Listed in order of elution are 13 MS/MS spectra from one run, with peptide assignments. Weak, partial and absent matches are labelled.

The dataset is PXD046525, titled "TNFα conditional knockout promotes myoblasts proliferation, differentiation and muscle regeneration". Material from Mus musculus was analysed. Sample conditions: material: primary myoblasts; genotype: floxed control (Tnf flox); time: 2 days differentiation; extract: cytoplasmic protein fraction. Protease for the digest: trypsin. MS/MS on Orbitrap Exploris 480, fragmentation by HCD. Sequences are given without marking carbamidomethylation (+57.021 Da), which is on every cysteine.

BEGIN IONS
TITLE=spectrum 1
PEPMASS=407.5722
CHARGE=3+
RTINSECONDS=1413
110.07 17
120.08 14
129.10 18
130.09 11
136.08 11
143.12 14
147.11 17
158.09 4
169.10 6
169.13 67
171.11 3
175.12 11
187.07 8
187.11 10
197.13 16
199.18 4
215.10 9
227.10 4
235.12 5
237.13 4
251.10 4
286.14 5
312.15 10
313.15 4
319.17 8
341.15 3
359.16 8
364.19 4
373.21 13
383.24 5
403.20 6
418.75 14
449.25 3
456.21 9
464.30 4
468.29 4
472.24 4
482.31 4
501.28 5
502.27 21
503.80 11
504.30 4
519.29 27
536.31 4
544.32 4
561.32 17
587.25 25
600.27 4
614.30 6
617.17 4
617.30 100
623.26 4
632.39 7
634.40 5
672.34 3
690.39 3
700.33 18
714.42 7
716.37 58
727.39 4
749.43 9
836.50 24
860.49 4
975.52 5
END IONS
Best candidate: VN(+0.98)AVPRPIPEK
Match probability: 99%
Chemical formula: C55H93N15O16; Organism: Mus musculus; Measured neutral mass: 1219.695 Da
Interpreted peaks: 129.10 y1-18, 130.09 y1-17, 147.11 y1, 187.11 y3^2, 215.10 b2, 286.14 b3, 373.21 y3, 418.75 y7^2, 468.29 y8^2, 503.80 y9^2, 561.32 y10^2, 836.50 y7

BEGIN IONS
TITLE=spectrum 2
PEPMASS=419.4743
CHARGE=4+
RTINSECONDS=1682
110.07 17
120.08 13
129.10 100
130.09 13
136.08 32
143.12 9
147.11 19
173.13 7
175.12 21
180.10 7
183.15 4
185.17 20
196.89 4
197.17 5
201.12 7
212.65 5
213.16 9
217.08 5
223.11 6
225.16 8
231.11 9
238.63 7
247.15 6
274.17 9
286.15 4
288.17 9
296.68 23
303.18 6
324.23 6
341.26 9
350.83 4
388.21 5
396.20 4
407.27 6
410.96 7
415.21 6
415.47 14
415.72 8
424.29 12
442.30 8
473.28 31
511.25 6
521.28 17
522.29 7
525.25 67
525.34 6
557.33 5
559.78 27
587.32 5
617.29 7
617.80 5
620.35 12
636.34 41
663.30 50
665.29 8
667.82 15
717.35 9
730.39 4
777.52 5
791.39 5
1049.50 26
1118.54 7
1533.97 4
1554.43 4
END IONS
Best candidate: KLVTDPT(-18.01)FKPCQMK
Match probability: 85%
Chemical formula: C75H123N19O20S2; Organism: Mus musculus; Measured neutral mass: 1673.868 Da
Interpreted peaks: 120.08 F immonium, 129.10 y1-18, 130.09 y1-17, 147.11 y1, 212.65 b4-18^2, 225.16 b2-17, 324.23 b3-17, 341.26 b3, 388.21 y3-18, 396.20 y6^2, 415.21 precursor-17^4, 424.29 b4-18, 442.30 b4, 511.25 y8^2, 557.33 b5, 559.78 y9^2, 617.29 y10^2, 663.30 y5, 667.82 y11^2, 717.35 y12^2, 791.39 y6, 1118.54 y9

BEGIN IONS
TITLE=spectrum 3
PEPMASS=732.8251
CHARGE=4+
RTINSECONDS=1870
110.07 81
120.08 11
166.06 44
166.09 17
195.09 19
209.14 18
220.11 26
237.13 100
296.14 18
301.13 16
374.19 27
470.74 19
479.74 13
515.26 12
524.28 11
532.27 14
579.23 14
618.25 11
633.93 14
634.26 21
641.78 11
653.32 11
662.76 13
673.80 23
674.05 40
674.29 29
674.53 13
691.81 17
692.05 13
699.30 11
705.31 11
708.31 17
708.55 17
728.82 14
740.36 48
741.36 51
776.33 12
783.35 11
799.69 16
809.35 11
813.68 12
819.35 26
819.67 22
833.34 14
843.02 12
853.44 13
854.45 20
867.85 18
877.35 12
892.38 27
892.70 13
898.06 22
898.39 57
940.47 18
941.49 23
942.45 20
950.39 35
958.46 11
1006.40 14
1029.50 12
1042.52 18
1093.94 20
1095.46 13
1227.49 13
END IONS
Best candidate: VHHGTPLSEAPHDDAHGNFQYDHEAF
Match probability: 90%
Chemical formula: C129H174N38O42; Organism: Mus musculus; Measured neutral mass: 2927.271 Da
Interpreted peaks: 110.07 H immonium, 120.08 F immonium, 166.09 y1, 209.14 a2, 237.13 b2, 296.14 int. HGT, 374.19 b3, 470.74 b9-18^2, 479.74 b9^2, 515.26 b10^2, 532.27 b5, 618.25 y5, 633.93 y16^3, 634.26 y16^3 M+1, 799.69 y21^3, 809.35 b22^3, 833.34 y14^2, 898.06 b24^3, 898.39 b24^3 M+1, 940.47 b9-18, 950.39 y16^2, 1029.50 b10, 1093.94 y19^2

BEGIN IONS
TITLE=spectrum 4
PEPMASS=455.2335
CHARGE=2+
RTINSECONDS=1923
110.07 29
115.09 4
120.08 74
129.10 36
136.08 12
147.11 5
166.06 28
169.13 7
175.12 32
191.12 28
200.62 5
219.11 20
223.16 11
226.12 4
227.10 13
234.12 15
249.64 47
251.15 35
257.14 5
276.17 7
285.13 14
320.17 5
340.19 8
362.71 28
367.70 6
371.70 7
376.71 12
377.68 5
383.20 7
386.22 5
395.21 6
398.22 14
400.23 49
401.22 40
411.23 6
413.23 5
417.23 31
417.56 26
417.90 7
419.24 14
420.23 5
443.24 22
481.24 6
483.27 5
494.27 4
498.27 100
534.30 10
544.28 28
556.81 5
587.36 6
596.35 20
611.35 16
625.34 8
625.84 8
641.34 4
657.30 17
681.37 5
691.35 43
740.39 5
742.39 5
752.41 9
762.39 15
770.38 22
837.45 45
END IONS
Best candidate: FAFTGPNR
Match probability: 99%
Chemical formula: C42H60N12O11; Organism: Mus musculus; Measured neutral mass: 908.452 Da
Interpreted peaks: 120.08 F immonium, 175.12 y1, 191.12 a2, 219.11 b2, 386.22 y3, 443.24 y4, 544.28 y5, 691.35 y6, 762.39 y7

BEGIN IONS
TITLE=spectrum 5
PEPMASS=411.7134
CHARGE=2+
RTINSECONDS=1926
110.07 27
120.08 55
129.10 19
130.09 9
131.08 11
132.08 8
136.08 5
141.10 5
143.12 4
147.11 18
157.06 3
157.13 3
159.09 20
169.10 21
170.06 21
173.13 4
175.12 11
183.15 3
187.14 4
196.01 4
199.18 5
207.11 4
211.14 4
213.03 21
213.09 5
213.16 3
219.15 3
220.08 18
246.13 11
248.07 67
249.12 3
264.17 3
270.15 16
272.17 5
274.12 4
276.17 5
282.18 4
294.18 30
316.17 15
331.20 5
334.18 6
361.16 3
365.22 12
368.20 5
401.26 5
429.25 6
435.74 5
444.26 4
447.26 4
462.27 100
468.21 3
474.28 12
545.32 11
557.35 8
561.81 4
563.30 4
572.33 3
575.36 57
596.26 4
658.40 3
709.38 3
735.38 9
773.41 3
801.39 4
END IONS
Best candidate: SCLPAFK
Match probability: 99%
Chemical formula: C37H59N9O10S; Organism: Mus musculus; Measured neutral mass: 821.412 Da
Interpreted peaks: 120.08 F immonium, 129.10 y1-18, 130.09 y1-17, 141.10 int. PA-28, 147.11 y1, 169.10 int. PA, 183.15 int. LP-28, 211.14 int. LP, 220.08 a2, 246.13 int. CL-28, 248.07 b2, 274.12 int. CL, 276.17 y2-18, 282.18 int. LPA, 294.18 y2, 316.17 int. PAF, 361.16 b3, 365.22 y3, 368.20 y6^2, 429.25 int. LPAF, 444.26 y4-18, 462.27 y4, 575.36 y5, 735.38 y6

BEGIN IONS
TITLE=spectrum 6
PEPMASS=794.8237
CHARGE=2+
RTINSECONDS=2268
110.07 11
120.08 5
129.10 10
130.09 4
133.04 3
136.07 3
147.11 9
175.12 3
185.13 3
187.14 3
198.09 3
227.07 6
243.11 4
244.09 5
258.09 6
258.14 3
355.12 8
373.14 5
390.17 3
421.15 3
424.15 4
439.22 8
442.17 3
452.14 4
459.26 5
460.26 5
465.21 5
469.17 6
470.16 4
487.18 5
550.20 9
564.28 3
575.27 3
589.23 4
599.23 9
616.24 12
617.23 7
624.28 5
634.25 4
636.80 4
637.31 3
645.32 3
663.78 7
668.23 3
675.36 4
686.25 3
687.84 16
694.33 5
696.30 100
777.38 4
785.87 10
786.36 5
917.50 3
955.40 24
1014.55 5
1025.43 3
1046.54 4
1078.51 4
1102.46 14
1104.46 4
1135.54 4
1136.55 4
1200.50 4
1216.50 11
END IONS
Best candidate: EN(+0.98)QNFCVPCYEK
Match probability: 80%
Alternative assignments: ENQ(+0.98)NFCVPCYEK 15%
Localization is not certain.
Organism: Mus musculus; Measured neutral mass: 1587.633 Da
Interpreted peaks under the best match: 120.08 F immonium, 129.10 y1-18, 130.09 y1-17, 133.04 C(cam) immonium, 136.07 Y immonium, 147.11 y1, 227.07 b2-18, 243.11 int. QN, 244.09 int. N(+0.98)Q, 258.09 int. PC, 258.14 y2-18, 355.12 b3-18, 373.14 b3, 421.15 int. PCY, 439.22 y3, 469.17 b4-18, 470.16 b4-17, 487.18 b4, 550.20 int. PCYE, 616.24 b5-18, 617.23 b5-17, 634.25 b5, 663.78 y10-18^2, 696.30 y5, 955.40 y7, 1102.46 y8, 1216.50 y9

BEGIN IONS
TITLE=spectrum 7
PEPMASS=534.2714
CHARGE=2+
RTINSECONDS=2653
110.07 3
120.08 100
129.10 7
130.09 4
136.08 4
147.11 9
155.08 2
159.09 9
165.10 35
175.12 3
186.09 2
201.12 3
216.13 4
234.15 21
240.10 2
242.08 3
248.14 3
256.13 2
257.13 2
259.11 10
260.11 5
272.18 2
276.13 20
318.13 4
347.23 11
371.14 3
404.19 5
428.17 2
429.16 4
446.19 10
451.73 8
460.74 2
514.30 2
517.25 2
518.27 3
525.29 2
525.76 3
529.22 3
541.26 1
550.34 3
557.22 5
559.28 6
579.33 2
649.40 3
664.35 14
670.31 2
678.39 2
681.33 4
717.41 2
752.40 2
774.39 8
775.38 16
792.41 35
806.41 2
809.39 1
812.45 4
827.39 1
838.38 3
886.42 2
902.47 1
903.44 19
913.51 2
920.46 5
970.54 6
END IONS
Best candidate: FQQMWISK
Match probability: 99%
Chemical formula: C50H74N12O12S; Measured neutral mass: 1066.528 Da
Interpreted peaks: 120.08 F immonium, 129.10 y1-18, 130.09 y1-17, 147.11 y1, 159.09 W immonium, 201.12 int. IS, 216.13 y2-18, 234.15 y2, 248.14 a2, 257.13 int. QQ, 259.11 b2-17, 260.11 int. QM, 276.13 b2, 318.13 int. MW, 347.23 y3, 404.19 b3, 446.19 int. QMW, 451.73 y7-18^2, 460.74 y7^2, 525.76 precursor-17^2, 664.35 y5, 774.39 y6-18, 775.38 y6-17, 792.41 y6, 903.44 y7-17, 920.46 y7

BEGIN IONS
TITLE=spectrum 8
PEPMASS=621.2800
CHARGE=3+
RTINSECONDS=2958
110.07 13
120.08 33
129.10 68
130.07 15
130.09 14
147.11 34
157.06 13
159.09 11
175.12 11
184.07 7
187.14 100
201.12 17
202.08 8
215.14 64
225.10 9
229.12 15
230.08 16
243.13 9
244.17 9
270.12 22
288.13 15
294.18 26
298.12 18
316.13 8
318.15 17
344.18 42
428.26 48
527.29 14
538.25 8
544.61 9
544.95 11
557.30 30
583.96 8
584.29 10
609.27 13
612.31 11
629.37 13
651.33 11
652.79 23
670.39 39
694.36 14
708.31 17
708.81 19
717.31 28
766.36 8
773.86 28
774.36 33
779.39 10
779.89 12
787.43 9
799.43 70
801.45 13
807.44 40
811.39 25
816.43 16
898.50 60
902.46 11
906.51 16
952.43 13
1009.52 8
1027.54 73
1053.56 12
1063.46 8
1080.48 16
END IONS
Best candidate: EWLESHQDADIEDFK
Match probability: 99%
Chemical formula: C82H116N20O30; Organism: Mus musculus; Measured neutral mass: 1860.818 Da
Interpreted peaks: 110.07 H immonium, 120.08 F immonium, 129.10 y1-18, 130.09 y1-17, 147.11 y1, 159.09 W immonium, 288.13 a2, 294.18 y2, 298.12 b2-18, 316.13 b2, 538.25 y4, 609.27 y10^2, 651.33 y5, 652.79 y11^2, 708.31 y12-18^2, 708.81 y12-18^2 M+1, 717.31 y12^2, 766.36 y6, 773.86 y13^2, 774.36 y13^2 M+1, 952.43 y8, 1063.46 y9-17, 1080.48 y9

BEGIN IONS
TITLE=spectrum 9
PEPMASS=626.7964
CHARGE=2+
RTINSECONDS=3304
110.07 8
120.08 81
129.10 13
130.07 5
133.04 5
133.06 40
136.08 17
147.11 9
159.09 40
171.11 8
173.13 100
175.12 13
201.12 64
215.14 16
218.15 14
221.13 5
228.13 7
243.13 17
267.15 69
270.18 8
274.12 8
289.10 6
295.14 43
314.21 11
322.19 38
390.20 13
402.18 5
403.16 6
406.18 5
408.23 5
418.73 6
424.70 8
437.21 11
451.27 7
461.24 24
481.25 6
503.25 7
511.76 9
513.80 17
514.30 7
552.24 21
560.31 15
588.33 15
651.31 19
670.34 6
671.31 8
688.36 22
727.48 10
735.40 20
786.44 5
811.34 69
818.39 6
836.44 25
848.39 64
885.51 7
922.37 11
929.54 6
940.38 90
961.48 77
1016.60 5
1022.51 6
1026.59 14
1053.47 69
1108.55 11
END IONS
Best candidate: DDWTFHYLR
Match probability: 80%
Measured neutral mass: 1251.578 Da
Interpreted peaks: 110.07 H immonium, 120.08 F immonium, 136.08 Y immonium, 159.09 W immonium, 175.12 y1, 418.73 y6^2, 451.27 y3, 503.25 y7-17^2, 511.76 y7^2, 588.33 y4, 735.40 y5, 836.44 y6, 1022.51 y7

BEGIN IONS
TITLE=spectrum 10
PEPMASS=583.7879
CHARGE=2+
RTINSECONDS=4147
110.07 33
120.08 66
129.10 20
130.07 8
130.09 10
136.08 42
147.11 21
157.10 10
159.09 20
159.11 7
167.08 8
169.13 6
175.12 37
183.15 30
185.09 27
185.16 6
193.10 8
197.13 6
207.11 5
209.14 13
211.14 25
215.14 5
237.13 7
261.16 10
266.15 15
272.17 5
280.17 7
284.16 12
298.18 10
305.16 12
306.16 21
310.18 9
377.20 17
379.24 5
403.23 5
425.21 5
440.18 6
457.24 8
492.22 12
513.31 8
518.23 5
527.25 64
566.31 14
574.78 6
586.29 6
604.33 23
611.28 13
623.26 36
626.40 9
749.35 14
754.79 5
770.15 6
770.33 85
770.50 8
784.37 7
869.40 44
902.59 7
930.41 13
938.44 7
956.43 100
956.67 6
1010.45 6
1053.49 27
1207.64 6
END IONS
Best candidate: LPSVFMDAMR
Match probability: 99%
Chemical formula: C51H83N13O14S2; Organism: Mus musculus; Measured neutral mass: 1165.561 Da
Interpreted peaks: 120.08 F immonium, 157.10 int. PS-28, 167.08 int. PS-18, 175.12 y1, 183.15 a2, 185.09 int. PS, 211.14 b2, 266.15 int. PSV-18, 280.17 b3-18, 284.16 int. PSV, 298.18 b3, 306.16 y2, 377.20 y3, 379.24 b4-18, 492.22 y4, 527.25 y9^2, 574.78 precursor-18^2, 623.26 y5, 770.33 y6, 869.40 y7, 956.43 y8, 1053.49 y9

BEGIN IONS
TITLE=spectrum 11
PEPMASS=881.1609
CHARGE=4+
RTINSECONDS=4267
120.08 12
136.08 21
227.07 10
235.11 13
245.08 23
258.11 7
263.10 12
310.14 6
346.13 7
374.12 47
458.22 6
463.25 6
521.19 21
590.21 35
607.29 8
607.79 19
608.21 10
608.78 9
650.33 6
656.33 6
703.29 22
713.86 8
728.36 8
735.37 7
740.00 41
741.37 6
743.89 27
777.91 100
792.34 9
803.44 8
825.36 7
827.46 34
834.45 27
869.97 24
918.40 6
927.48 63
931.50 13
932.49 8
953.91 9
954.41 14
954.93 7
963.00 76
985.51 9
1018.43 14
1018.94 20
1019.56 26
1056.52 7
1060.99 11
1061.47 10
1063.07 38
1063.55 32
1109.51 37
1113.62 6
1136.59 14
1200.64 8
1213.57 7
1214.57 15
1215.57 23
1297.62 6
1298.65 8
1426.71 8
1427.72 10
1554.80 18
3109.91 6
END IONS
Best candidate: GGYHYYHN(+0.98)LETQAGGWAEPPDFVQNSVQLSR
Match probability: 45%
Measured neutral mass: 3520.614 Da
Interpreted peaks: 120.08 F immonium, 136.08 Y immonium, 735.37 y13-17^2, 743.89 y13^2, 803.44 y7, 825.36 b15^2, 918.40 b16^2, 931.50 y8, 953.91 b17^2, 954.41 b17^2 M+1, 1018.43 b18^2, 1018.94 b18^2 M+1

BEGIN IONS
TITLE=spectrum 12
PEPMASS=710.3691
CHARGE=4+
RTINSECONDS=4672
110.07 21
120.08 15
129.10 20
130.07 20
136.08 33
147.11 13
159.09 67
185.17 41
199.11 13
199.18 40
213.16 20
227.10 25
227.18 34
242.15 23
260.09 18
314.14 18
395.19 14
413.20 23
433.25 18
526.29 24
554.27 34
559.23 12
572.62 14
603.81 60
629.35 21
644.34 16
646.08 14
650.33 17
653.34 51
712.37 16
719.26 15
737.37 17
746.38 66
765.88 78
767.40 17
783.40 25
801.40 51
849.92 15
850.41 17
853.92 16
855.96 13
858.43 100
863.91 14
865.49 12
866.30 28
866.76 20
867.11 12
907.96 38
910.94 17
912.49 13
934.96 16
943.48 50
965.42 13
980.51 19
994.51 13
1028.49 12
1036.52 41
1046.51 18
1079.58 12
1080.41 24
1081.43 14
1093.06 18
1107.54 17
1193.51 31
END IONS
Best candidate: AGLPESVIWAVNAGGEAHVDVHGIHFR
Match probability: 99%
Chemical formula: C128H192N38O36; Organism: Mus musculus; Measured neutral mass: 2837.447 Da
Interpreted peaks: 110.07 H immonium, 120.08 F immonium, 159.09 W immonium, 185.17 int. VI-28, 199.11 int. PE-28, 213.16 int. VI, 227.10 int. PE, 242.15 b3, 314.14 int. PES, 413.20 int. PESV, 433.25 y7^2, 526.29 int. PESVI, 572.62 y16^3, 629.35 y5, 644.34 y11^2, 712.37 int. PESVIW, 737.37 y13^2, 765.88 y14^2, 801.40 y15^2, 849.92 y16-17^2, 858.43 y16^2, 865.49 y7, 907.96 y17^2, 934.96 y18-17^2, 943.48 y18^2, 980.51 y8, 1036.52 y19^2, 1079.58 y9, 1093.06 y20^2

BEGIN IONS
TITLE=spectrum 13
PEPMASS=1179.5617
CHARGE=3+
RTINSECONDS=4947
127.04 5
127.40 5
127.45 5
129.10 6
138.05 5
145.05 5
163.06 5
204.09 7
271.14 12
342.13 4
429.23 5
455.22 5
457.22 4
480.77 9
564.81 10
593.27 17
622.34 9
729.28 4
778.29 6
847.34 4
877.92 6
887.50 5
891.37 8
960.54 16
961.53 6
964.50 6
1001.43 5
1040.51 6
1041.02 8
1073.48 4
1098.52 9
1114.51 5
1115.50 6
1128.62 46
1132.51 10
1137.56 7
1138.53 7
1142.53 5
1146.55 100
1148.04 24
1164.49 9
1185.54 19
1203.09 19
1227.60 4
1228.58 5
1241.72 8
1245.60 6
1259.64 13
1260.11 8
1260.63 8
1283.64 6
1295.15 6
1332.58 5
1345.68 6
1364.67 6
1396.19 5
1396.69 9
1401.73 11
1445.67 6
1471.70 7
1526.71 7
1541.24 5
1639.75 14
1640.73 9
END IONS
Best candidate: GVNWCETTALLPN(+0.98)GGCQYLCLPAPQIGPHSPK
Match probability: 85%
Chemical formula: C155H238N42O47S3; Organism: Mus musculus; Measured neutral mass: 3535.663 Da
Interpreted peaks: 129.10 a2, 271.14 b3, 429.23 a4, 457.22 b4, 480.77 y9^2, 564.81 y11^2, 622.34 y6, 729.28 b6-17, 847.34 b7, 960.54 y9, 1001.43 b9-18, 1040.51 y19^2, 1114.51 b10-18, 1115.50 b10-17, 1128.62 y11, 1132.51 b10, 1137.56 y21-18^2, 1146.55 y21^2, 1203.09 y22^2, 1227.60 b11-18, 1228.58 b11-17, 1241.72 y12, 1245.60 b11, 1259.64 y23^2, 1295.15 y24^2, 1345.68 y25^2, 1396.19 y26^2, 1396.69 y26^2 M+1, 1401.73 y13